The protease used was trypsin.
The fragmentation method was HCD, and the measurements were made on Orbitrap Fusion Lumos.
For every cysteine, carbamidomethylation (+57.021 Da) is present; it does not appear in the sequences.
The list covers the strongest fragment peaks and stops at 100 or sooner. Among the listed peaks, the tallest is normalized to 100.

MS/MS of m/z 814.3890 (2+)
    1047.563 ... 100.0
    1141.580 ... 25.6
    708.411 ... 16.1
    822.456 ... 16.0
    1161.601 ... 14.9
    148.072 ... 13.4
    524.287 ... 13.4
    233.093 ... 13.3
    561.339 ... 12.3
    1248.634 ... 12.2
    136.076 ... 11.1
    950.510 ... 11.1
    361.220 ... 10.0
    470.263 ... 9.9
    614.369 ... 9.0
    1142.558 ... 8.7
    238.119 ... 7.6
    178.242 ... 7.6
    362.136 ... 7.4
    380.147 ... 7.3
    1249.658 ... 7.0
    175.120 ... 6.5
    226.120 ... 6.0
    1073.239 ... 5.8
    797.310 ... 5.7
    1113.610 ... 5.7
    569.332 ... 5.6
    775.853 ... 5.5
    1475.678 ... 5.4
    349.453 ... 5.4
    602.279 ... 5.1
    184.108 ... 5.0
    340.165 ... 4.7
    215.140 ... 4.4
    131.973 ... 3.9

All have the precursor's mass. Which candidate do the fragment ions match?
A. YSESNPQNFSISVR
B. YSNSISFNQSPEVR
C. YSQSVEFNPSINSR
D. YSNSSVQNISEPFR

YSESNPQNFSISVR (A). Matching b and y ions: 11 for A, 1 for B, 1 for C and 1 for D.

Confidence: confident
Interpreted peaks: imm(Y) (136.08); y1 (175.12); int. PQ (226.12); b2-H2O (233.09); int. NPQ (340.17); y3 (361.22); b3-H2O (362.14); b3 (380.15); y9++ (524.29); y5 (561.34); y6 (708.41); y7 (822.46); y8 (950.51); y9 (1047.56); y10 (1161.60); y11 (1248.63)